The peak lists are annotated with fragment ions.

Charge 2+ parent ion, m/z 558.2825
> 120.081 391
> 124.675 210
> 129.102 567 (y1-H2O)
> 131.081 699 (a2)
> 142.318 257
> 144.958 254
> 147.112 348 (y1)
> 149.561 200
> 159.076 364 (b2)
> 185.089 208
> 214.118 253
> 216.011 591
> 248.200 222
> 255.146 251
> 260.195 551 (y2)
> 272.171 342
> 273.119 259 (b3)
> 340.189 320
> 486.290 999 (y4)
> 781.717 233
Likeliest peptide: SANEIDPELK (confidence 99%)
Mods: none
Chemical formula: C47H78N12O19
Share of listed intensity explained: 50%
Bonds covered: 5 of 9
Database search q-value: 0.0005
Precursor neutral mass: 1114.550 Da
Specificity: one end was not made by the enzyme

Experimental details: Conditions of this sample: material: conidial surface peptides (trypsin shaving); medium: potato dextrose agar. Peptides were generated by digestion with trypsin. The data come from Q Exactive HF.